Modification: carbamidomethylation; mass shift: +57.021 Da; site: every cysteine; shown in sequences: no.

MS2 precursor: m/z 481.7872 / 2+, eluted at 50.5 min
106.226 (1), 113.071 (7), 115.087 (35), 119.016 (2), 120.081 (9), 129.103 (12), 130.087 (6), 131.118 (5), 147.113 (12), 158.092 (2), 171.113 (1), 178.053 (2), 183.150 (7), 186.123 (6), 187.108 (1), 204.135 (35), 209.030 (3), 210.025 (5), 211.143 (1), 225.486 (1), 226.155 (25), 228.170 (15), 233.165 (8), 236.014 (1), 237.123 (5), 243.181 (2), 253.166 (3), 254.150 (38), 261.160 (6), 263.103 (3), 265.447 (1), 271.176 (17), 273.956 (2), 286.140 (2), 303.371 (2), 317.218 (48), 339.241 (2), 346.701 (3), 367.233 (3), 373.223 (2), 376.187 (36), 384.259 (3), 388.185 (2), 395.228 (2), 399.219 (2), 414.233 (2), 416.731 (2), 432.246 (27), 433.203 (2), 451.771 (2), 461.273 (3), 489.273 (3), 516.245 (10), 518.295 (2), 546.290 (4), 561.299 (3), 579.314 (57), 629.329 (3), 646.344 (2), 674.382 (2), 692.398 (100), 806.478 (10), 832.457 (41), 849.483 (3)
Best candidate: IR(cit)IFDLGK
Estimated confidence: 90%
Modified residues: citrullination on R2 | Elemental formula: C45H75N11O12 | Error: +0.2 ppm | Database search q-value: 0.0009
Annotation:
120.081,immonium F
129.103,y(1)-18
130.087,y(1)-17
147.113,y(1)
171.113,int LG
186.123,y(2)-18
187.108,y(2)-17
204.135,y(2)
233.165,int IF-28
243.181,a(2)
253.166,b(2)-18
254.150,b(2)-17
261.160,int IF
263.103,int FD
271.176,b(2)
286.140,int DLG
317.218,y(3)
346.701,y(6)^2
367.233,b(3)-17
376.187,int IFD
384.259,b(3)
414.233,y(4)-18
416.731,y(7)-17^2
432.246,y(4)
489.273,int IFDL
561.299,y(5)-18
579.314,y(5)
629.329,b(5)-17
674.382,y(6)-18
692.398,y(6)
832.457,y(7)-17
849.483,y(7)

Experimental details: Digested with trypsin. Precursors were fragmented using HCD; instrument: Q Exactive.